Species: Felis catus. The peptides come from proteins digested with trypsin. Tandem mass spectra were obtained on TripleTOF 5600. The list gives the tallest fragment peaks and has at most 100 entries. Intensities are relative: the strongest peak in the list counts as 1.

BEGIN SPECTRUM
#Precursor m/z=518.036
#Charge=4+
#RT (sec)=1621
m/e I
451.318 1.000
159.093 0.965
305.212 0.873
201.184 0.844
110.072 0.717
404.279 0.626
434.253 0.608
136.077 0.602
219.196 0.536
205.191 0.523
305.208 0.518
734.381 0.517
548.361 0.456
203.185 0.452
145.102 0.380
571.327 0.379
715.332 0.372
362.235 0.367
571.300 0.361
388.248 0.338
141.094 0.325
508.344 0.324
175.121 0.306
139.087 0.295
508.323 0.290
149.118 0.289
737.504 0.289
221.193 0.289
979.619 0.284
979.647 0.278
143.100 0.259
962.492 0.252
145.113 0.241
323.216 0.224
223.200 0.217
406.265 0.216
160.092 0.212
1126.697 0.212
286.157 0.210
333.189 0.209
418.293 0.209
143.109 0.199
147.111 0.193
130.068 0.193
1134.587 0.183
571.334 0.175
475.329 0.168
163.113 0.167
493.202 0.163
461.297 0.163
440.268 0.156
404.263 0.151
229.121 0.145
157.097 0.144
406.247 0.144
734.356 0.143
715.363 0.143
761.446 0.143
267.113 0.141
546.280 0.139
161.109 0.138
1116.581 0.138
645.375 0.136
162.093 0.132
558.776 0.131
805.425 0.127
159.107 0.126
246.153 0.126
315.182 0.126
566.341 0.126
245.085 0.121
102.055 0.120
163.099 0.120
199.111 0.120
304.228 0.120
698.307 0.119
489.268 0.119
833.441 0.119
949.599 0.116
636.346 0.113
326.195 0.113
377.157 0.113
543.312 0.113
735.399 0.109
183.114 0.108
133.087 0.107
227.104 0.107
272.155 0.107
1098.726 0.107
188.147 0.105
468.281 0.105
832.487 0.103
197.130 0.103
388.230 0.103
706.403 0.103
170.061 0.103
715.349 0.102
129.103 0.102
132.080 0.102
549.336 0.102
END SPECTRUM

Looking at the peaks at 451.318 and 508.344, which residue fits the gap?
Spacing 57.026 -> glycine (G), residue mass 57.021.

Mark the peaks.
y1 451.318
y2 508.344
y4++ 404.263
y5++ 468.281
b1 434.253
b2++ 286.157
b3 734.381
b4 833.441
b5 962.492
b7 1134.587
b7-H2O 1116.581
b7-H2O++ 558.776
a1 406.265
a2 543.312
imm. E 102.055
imm. H 110.072
imm. Y 136.077
imm. W 159.093
whole tag 305.212

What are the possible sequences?
[iTRAQ8plex]-EHYVEATQLWGK[iTRAQ8plex]
P(correct): 99%

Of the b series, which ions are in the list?
b1, b2, b3, b4, b5 and b7.

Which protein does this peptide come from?
Carboxypeptidase (SCPEP1, A0ABI7ZWC6), residues 241 to 252.

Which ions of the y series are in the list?
y1, y2, y4 and y5.

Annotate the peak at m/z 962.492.
m/z 962.492 is labelled b5, which refers to the first 5 residues (EHYVE), charge 1+.